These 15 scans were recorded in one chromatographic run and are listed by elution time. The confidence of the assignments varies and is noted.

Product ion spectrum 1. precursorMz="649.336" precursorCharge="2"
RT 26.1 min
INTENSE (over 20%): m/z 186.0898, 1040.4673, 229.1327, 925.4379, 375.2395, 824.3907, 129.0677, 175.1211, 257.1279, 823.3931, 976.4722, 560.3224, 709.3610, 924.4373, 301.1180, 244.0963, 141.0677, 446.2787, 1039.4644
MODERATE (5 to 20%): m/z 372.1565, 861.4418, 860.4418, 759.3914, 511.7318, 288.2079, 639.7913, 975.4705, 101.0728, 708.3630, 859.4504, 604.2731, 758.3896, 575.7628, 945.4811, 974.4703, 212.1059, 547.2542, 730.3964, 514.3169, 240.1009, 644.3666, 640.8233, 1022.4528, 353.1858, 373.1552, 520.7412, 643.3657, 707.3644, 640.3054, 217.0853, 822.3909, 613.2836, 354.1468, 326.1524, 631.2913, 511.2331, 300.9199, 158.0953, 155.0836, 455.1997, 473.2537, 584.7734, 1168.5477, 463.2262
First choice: [Gln->pyro-Glu]-QQISQTDRPNK, probability 90%
PTMs: cyclisation to pyroglutamate on the N-terminus
Theoretical neutral mass: 1296.6422 Da
Bonds covered: 4 of 10
Order taken from the database: Q1-Q2, S4-Q5, T6-D7, R8-K11
Interpreted peaks: 101.0728 (Q immonium); 212.1059 (a2+); 240.1009 (b2+); 353.1858 (b3+); 514.3169 (y4+); 640.8233 (precursor-NH3++); 730.3964 (y6+); 945.4811 (y8+)
Probable co-eluting peptide: AGGADTDM[Oxidation]NASLR, charge 2, m/z 647.80; its peaks: 129.0677 (b2+); 175.1211 (y1+); 186.0898 (b3+); 257.1279 (b4+); 288.2079 (y2+); 372.1565 (b5+); 375.2395 (y3+); 446.2787 (y4+); 560.3224 (y5+); 707.3644 (y6+); 822.3909 (y7+)

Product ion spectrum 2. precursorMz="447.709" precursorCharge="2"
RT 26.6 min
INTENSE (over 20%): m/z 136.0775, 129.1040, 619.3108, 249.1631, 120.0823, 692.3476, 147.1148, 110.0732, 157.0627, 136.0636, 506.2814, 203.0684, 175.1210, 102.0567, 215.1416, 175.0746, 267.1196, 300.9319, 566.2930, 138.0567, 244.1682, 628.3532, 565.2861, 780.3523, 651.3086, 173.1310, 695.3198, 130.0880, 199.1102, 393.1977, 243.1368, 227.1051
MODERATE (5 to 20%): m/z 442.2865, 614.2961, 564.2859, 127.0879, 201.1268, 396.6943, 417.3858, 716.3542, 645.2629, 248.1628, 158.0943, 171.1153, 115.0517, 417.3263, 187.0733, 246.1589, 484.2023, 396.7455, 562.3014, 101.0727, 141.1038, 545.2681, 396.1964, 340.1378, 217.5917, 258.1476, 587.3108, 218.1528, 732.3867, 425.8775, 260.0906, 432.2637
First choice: SDGELM[Oxidation]AR, probability 70% / SDGELMSR, probability 30%
The fragments do not clearly separate these candidates.
Interpreted peaks (best match): 102.0567 (E immonium); 158.0943 (y1-NH3+); 175.0746 (a2+); 175.1210 (y1+); 203.0684 (b2+); 246.1589 (y2+); 260.0906 (b3+); 393.1977 (y3+); 506.2814 (y4+); 628.3532 (y6-CH4SO+); 692.3476 (y6+)

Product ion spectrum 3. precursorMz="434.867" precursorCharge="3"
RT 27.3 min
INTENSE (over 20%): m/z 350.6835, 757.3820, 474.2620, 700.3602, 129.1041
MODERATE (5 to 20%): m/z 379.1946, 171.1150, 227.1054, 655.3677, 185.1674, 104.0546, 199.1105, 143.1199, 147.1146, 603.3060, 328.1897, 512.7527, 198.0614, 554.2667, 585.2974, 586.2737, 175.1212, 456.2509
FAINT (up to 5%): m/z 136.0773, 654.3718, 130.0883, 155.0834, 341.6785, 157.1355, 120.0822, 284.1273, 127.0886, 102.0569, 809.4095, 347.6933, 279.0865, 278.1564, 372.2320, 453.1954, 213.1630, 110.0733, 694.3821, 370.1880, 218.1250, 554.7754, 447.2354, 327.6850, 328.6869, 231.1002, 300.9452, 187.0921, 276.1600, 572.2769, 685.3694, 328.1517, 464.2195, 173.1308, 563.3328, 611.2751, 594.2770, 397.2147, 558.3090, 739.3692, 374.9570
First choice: MM[Oxidation]SQDMKPYR, probability 80% / M[Oxidation]MSQDMKPYR, probability 10%
Localization is not certain.
Interpreted peaks (best match): 104.0546 (M immonium); 136.0773 (Y immonium); 175.1212 (y1+); 218.1250 (y3++); 279.0865 (b2+); 347.6933 (y5++); 512.7527 (y8++); 563.3328 (y4+); 586.2737 (y9++); 694.3821 (y5+); 809.4095 (y6+)
Probable co-eluting peptide: LGPEPTEK, charge 2, m/z 435.74; its peaks: 147.1146 (y1+); 171.1150 (b2+); 276.1600 (y2+); 397.2147 (b4+); 474.2620 (y4+); 603.3060 (y5+); 700.3602 (y6+); 757.3820 (y7+)

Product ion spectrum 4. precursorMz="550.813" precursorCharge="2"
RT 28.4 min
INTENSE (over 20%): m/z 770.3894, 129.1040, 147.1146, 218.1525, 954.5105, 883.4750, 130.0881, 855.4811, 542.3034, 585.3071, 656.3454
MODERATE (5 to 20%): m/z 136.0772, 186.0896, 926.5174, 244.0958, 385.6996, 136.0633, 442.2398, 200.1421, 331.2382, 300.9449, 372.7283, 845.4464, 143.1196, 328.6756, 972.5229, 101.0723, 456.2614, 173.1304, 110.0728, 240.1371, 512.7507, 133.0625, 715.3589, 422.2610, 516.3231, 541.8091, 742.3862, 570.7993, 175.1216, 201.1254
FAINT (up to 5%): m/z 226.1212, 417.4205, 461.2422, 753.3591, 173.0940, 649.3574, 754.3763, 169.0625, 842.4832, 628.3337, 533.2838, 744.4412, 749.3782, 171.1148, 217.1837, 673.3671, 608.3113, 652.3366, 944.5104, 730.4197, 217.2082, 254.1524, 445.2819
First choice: RAEVEANLAK, probability 99%
PTMs: none
Theoretical neutral mass: 1099.5986 Da
Bonds covered: 8 of 9
Order taken from the database: A2-E3
Interpreted peaks: 129.1040 (y1-H2O+); 130.0881 (y1-NH3+); 147.1146 (y1+); 186.0896 (internal AN); 200.1421 (y2-H2O+); 201.1254 (y2-NH3+); 218.1525 (y2+); 328.6756 (b6++); 331.2382 (y3+); 385.6996 (b7++); 442.2398 (b8++); 445.2819 (y4+); 456.2614 (b4+); 516.3231 (y5+); 541.8091 (precursor-H2O++); 542.3034 (precursor-NH3++); 585.3071 (b5+); 628.3337 (y6-NH3+); 656.3454 (b6+); 744.4412 (y7+); 753.3591 (b7-NH3+); 770.3894 (b7+); 855.4811 (a8+); 883.4750 (b8+); 926.5174 (a9+); 944.5104 (y9+); 954.5105 (b9+)

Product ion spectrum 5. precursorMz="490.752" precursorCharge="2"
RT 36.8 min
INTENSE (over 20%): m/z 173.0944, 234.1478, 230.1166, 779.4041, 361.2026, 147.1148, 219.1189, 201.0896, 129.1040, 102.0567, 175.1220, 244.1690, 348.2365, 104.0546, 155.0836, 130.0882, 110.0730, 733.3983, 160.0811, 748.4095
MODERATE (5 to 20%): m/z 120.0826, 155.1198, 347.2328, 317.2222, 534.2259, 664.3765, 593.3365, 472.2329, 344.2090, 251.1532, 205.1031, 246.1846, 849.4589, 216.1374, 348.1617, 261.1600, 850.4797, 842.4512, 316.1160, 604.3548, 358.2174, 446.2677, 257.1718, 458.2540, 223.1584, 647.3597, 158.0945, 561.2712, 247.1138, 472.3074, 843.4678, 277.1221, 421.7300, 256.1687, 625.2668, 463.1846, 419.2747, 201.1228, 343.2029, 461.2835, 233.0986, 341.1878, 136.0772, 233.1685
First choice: MTTWNTVK, probability 90%
PTMs: none
Theoretical neutral mass: 979.4797 Da
Bonds covered: 6 of 7
Order taken from the database: W4-N5
Interpreted peaks: 104.0546 (M immonium); 129.1040 (y1-H2O+); 130.0882 (y1-NH3+); 147.1148 (y1+); 205.1031 (a2+); 233.0986 (b2+); 246.1846 (y2+); 347.2328 (y3+); 647.3597 (y5+); 748.4095 (y6+); 849.4589 (y7+)
Probable co-eluting peptide: AEDAFEAVK, charge 2, m/z 490.25; its peaks: 201.0896 (b2+); 316.1160 (b3+); 317.2222 (y3+); 446.2677 (y4+); 534.2259 (b5+); 593.3365 (y5+); 664.3765 (y6+); 779.4041 (y7+)

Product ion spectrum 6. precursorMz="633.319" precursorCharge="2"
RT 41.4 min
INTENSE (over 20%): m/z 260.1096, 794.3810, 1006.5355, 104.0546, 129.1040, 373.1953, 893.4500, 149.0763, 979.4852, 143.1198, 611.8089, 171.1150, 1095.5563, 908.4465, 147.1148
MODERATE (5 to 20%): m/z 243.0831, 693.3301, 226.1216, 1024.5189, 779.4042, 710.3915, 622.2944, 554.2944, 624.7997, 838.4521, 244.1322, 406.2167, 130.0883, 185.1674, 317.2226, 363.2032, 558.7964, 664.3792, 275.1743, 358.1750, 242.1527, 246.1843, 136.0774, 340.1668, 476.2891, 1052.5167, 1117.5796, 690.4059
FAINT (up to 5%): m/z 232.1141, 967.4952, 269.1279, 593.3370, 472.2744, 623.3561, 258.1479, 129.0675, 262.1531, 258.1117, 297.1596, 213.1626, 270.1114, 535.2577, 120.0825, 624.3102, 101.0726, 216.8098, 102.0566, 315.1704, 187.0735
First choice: MQLVTASEMQK, probability 90%
PTMs: none
Theoretical neutral mass: 1264.6155 Da
Bonds covered: 9 of 10
Order taken from the database: M1-Q2
Interpreted peaks: 101.0726 (Q immonium); 102.0566 (E immonium); 104.0546 (M immonium); 129.1040 (y1-H2O+); 130.0883 (y1-NH3+); 147.1148 (y1+); 185.1674 (internal LV-CO); 213.1626 (internal LV); 232.1141 (a2+); 242.1527 (internal QL); 243.0831 (b2-NH3+); 258.1479 (y2-NH3+); 260.1096 (b2+); 275.1743 (y2+); 373.1953 (b3+); 406.2167 (y3+); 535.2577 (y4+); 558.7964 (y10-H2O++); 622.2944 (y5+); 693.3301 (y6+); 794.3810 (y7+); 893.4500 (y8+); 1006.5355 (y9+); 1117.5796 (y10-NH3+)

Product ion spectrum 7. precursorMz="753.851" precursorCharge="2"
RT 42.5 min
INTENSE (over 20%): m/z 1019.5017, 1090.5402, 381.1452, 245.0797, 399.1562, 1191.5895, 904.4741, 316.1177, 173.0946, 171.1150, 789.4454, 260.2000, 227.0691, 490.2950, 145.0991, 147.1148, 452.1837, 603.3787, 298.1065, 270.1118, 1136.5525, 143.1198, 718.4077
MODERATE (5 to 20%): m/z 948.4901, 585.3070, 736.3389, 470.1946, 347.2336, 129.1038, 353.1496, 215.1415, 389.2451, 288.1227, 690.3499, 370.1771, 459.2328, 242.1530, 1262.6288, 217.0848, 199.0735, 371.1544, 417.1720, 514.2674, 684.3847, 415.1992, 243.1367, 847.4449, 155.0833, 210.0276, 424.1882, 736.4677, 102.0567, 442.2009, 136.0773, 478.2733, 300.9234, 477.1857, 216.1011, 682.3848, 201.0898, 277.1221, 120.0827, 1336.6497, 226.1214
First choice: EDATADDADLTELK, probability 99%
PTMs: none
Theoretical neutral mass: 1505.6733 Da
Bonds covered: 12 of 13
Order taken from the database: E1-D2
Interpreted peaks: 102.0567 (a1+); 129.1038 (y1-H2O+); 145.0991 (internal AT-CO); 147.1148 (y1+); 155.0833 (internal AT-H2O); 173.0946 (internal AT); 215.1415 (internal LT); 217.0848 (a2+); 227.0691 (b2-H2O+); 243.1367 (internal EL); 245.0797 (b2+); 260.2000 (y2+); 288.1227 (a3+); 298.1065 (b3-H2O+); 316.1177 (b3+); 389.2451 (y3+); 399.1562 (b4-H2O+); 470.1946 (b5-H2O+); 490.2950 (y4+); 603.3787 (y5+); 718.4077 (y6+); 789.4454 (y7+); 904.4741 (y8+); 1019.5017 (y9+); 1090.5402 (y10+); 1191.5895 (y11+); 1262.6288 (y12+)

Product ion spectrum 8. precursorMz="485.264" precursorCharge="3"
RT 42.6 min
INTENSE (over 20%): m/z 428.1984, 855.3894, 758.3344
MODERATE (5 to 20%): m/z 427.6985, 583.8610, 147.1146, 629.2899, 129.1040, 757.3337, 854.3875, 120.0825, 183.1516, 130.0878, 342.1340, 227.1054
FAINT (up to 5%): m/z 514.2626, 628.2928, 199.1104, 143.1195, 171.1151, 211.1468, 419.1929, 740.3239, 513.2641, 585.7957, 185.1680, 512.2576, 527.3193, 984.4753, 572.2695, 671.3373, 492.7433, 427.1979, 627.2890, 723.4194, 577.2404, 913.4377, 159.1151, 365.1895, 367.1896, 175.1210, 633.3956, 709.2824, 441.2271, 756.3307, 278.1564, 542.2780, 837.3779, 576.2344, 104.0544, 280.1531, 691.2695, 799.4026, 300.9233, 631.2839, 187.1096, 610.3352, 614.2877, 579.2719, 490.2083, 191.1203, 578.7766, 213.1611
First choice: VALSVANQVMHER, probability 90%
PTMs: none
Theoretical neutral mass: 1452.7507 Da
Bonds covered: 10 of 12
Order taken from the database: V1-A2, H11-E12
Interpreted peaks: 104.0544 (M immonium); 143.1195 (a2+); 171.1151 (b2+); 175.1210 (y1+); 441.2271 (y3+); 492.7433 (y8++); 542.2780 (y9++); 572.2695 (y4+); 585.7957 (y10++); 671.3373 (y5+); 799.4026 (y6+); 913.4377 (y7+); 984.4753 (y8+)
Probable co-eluting peptide: LPEDFSMK, charge 2, m/z 483.74; its peaks: 147.1146 (y1+); 211.1468 (b2+); 278.1564 (y2+); 365.1895 (y3+); 512.2576 (y4+); 627.2890 (y5+); 756.3307 (y6+)

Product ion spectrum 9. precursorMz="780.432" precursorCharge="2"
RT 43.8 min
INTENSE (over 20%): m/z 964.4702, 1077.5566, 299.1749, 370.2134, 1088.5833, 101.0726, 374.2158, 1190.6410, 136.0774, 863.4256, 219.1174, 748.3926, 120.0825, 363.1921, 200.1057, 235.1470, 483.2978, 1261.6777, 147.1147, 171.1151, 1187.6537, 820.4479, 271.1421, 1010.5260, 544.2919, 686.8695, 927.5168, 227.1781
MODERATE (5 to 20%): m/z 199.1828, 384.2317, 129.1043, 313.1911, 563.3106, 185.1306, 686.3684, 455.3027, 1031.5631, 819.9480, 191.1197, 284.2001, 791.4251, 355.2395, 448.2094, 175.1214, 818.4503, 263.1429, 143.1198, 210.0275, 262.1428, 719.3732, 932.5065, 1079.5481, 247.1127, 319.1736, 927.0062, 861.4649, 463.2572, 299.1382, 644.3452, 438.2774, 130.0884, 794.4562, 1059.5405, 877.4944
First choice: VAQALLTDGQSITDK, probability 99%
PTMs: none
Theoretical neutral mass: 1558.8203 Da
Bonds covered: 11 of 14
Order taken from the database: V1-A2, G9-Q10, S11-I12
Interpreted peaks: 101.0726 (Q immonium); 129.1043 (y1-H2O+); 130.0884 (y1-NH3+); 143.1198 (a2+); 147.1147 (y1+); 171.1151 (b2+); 185.1306 (internal AL); 199.1828 (internal LL-CO); 200.1057 (internal AQ); 227.1781 (internal LL); 262.1428 (y2+); 271.1421 (internal AQA); 299.1749 (b3+); 313.1911 (internal QAL); 363.1921 (y3+); 370.2134 (b4+); 384.2317 (internal AQAL); 455.3027 (a5+); 483.2978 (b5+); 563.3106 (y5+); 686.3684 (y13-H2O++); 686.8695 (y13-H2O++ 13C); 748.3926 (y7+); 794.4562 (b8-H2O+); 863.4256 (y8+); 964.4702 (y9+); 1059.5405 (y10-H2O+); 1077.5566 (y10+); 1190.6410 (y11+); 1261.6777 (y12+)

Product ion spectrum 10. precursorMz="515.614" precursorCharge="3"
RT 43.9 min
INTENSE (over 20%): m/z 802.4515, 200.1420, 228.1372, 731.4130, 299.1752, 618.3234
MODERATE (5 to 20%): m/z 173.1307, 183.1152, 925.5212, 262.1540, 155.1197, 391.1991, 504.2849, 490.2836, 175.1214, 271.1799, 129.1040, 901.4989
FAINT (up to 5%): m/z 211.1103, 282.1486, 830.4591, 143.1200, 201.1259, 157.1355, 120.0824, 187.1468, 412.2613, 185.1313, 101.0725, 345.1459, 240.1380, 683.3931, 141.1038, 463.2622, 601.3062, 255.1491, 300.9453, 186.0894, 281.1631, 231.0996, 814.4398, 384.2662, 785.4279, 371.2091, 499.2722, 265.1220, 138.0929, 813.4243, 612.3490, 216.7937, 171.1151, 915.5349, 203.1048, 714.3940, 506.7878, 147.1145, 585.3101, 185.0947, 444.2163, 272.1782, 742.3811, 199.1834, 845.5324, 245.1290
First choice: TVTENVAFALQHSK, probability 90%
PTMs: none
Theoretical neutral mass: 1543.7995 Da
Bonds covered: 8 of 13
Order taken from the database: T1-V2, T3-V6, H12-S13
Interpreted peaks: 101.0725 (Q immonium); 120.0824 (F immonium); 129.1040 (y1-H2O+); 147.1145 (y1+); 173.1307 (a2+); 183.1152 (b2-H2O+); 201.1259 (b2+); 371.2091 (y3+); 499.2722 (y4+); 612.3490 (y5+); 683.3931 (y6+); 813.4243 (y7-NH3+); 830.4591 (y7+); 901.4989 (y8+)
Probable co-eluting peptide: NLALNIESR, charge 2, m/z 515.30; its peaks: 175.1214 (y1+); 228.1372 (b2+); 262.1540 (y2+); 299.1752 (b3+); 391.1991 (y3+); 412.2613 (b4+); 504.2849 (y4+); 618.3234 (y5+); 731.4130 (y6+); 802.4515 (y7+); 915.5349 (y8+)

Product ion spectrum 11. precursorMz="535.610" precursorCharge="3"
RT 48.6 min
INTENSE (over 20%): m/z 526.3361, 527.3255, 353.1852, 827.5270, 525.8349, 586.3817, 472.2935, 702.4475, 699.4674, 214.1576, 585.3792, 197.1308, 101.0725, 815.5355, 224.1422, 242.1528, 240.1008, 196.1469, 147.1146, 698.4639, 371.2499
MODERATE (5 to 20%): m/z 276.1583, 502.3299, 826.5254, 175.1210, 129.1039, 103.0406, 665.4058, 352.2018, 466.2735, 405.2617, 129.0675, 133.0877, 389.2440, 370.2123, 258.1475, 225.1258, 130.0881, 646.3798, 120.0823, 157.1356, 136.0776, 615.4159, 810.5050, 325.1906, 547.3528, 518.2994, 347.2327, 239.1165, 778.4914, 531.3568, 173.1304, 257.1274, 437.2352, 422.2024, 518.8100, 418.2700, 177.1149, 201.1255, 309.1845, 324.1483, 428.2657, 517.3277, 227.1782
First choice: IWHVYDDESLSIK, probability 90%
PTMs: none
Theoretical neutral mass: 1603.7882 Da
Bonds covered: 4 of 12
Order taken from the database: I1-H3, V4-E8, S9-L10, S11-I12
Interpreted peaks: 129.1039 (y1-H2O+); 130.0881 (y1-NH3+); 136.0776 (Y immonium); 147.1146 (y1+); 347.2327 (y3+); 437.2352 (b3+); 547.3528 (y5+)

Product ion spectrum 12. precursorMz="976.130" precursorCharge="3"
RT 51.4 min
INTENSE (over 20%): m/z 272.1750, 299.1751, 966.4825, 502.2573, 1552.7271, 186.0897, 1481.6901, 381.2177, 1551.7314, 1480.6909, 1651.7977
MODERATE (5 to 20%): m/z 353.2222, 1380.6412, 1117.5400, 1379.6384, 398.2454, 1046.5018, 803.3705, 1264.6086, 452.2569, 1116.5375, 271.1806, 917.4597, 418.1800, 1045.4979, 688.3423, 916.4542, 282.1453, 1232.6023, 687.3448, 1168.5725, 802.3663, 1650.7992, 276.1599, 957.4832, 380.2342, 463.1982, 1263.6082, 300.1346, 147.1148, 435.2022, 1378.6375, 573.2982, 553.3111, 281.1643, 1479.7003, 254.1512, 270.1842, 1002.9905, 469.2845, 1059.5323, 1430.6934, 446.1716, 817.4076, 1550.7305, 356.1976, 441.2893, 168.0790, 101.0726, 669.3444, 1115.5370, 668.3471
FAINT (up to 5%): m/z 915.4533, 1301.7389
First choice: AGGNYGASMLAGDQAHAAGYSDVVYLDPR, probability 90%
PTMs: none
Theoretical neutral mass: 2925.3352 Da
Bonds covered: 8 of 28
Order taken from the database: A1-G3, G6-A7, S8-M9, A11-Q14, A15-D27, P28-R29
Interpreted peaks: 101.0726 (a2+); 168.0790 (b3-H2O+); 186.0897 (b3+); 272.1750 (y2+); 300.1346 (b4+); 435.2022 (a5+); 446.1716 (b5-NH3+); 463.1982 (b5+); 817.4076 (y15++); 1002.9905 (y19++); 1059.5323 (y20++); 1116.5375 (y21-NH3++); 1168.5725 (y22++); 1232.6023 (y24++)

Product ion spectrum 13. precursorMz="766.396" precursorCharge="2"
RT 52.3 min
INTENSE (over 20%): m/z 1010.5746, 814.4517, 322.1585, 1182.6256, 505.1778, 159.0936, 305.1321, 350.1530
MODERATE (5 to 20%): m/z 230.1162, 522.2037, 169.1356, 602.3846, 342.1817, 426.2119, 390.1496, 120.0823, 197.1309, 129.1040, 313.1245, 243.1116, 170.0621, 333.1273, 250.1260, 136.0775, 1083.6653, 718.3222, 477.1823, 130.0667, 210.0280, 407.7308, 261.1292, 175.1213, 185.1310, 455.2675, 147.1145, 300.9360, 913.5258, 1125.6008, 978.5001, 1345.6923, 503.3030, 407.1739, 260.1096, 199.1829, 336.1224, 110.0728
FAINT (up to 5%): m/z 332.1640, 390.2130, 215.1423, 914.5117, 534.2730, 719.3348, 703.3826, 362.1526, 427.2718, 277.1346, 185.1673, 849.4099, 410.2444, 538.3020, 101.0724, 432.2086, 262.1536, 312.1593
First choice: WYGDPVPDVIQSR, probability 90%
PTMs: none
Theoretical neutral mass: 1530.7467 Da
Bonds covered: 10 of 12
Order taken from the database: P7-V9
Interpreted peaks: 101.0724 (Q immonium); 136.0775 (Y immonium); 159.0936 (W immonium); 169.1356 (internal PV-CO); 175.1213 (y1+); 197.1309 (internal PV); 262.1536 (y2+); 312.1593 (internal DPV); 322.1585 (a2+); 336.1224 (internal YGD); 350.1530 (b2+); 390.2130 (y3+); 407.1739 (b3+); 407.7308 (y7++); 503.3030 (y4+); 522.2037 (b4+); 718.3222 (b6+); 814.4517 (y7+); 913.5258 (y8+); 1010.5746 (y9+); 1125.6008 (y10+); 1182.6256 (y11+); 1345.6923 (y12+)

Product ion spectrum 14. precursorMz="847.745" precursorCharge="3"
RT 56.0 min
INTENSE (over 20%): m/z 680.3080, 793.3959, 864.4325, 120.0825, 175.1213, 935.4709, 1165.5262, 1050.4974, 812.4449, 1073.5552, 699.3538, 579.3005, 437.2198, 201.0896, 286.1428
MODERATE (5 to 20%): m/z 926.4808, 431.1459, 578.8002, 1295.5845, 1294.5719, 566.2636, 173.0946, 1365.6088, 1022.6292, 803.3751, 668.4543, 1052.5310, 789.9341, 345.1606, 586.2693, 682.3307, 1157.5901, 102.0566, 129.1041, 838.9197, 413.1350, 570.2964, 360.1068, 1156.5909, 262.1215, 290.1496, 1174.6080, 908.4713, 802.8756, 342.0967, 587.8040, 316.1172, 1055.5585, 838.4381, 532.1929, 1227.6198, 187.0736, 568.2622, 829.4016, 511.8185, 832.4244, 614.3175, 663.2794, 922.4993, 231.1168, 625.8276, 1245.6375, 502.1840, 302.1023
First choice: KKAVDEQEVFAMYYDYDEAVK, probability 60%
Interpreted peaks: 120.0825 (F immonium); 129.1041 (b2++); 578.8002 (b10-H2O++); 579.3005 (b10-NH3++); 587.8040 (b10++); 614.3175 (b11-H2O++); 1156.5909 (b10-H2O+); 1157.5901 (b10-NH3+); 1165.5262 (y9+); 1174.6080 (b10+); 1227.6198 (b11-H2O+); 1245.6375 (b11+)

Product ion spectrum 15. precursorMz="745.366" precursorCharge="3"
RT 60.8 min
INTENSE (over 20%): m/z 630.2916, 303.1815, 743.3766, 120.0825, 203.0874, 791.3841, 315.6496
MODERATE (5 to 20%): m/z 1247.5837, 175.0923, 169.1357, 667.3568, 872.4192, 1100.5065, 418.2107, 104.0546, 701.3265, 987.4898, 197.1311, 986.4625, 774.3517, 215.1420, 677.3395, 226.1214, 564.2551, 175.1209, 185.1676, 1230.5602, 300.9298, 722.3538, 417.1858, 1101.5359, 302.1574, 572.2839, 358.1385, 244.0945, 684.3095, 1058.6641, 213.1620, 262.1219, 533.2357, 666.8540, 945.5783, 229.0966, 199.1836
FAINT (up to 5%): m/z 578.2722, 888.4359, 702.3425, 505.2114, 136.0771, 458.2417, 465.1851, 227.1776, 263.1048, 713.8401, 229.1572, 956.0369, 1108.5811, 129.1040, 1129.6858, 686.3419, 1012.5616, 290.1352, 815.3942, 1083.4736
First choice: MAVDFLNPVFNNELPDDQR, probability 99%
PTMs: none
Theoretical neutral mass: 2233.0474 Da
Bonds covered: 17 of 18
Order taken from the database: M1-A2
Interpreted peaks: 104.0546 (M immonium); 120.0825 (F immonium); 169.1357 (internal PV-CO); 175.0923 (a2+); 175.1209 (y1+); 197.1311 (internal PV); 203.0874 (b2+); 229.0966 (internal NN); 244.0945 (internal NE); 262.1219 (internal FN); 263.1048 (internal DF); 302.1574 (b3+); 303.1815 (y2+); 315.6496 (y5++); 358.1385 (internal NNE); 417.1858 (b4+); 418.2107 (y3+); 458.2417 (internal NPVF); 505.2114 (internal FNNE); 533.2357 (y4+); 564.2551 (b5+); 630.2916 (y5+); 677.3395 (b6+); 713.8401 (y12-NH3++); 722.3538 (y12++); 743.3766 (y6+); 774.3517 (b7-NH3+); 791.3841 (b7+); 872.4192 (y7+); 888.4359 (b8+); 986.4625 (y8+); 1083.4736 (y9-NH3+); 1100.5065 (y9+); 1230.5602 (y10-NH3+); 1247.5837 (y10+)

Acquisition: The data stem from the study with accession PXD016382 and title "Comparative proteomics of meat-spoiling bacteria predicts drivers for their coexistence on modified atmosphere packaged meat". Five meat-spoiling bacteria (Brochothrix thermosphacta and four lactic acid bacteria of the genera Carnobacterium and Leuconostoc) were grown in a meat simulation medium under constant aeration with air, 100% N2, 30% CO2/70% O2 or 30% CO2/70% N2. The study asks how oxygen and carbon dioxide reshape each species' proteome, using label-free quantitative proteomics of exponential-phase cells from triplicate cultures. Conditions of this sample: material: bacterial cells; medium: meat simulation medium; time: exponential growth phase. Digestion: trypsin. The spectra come from Q Exactive HF-X, and fragmentation was by HCD.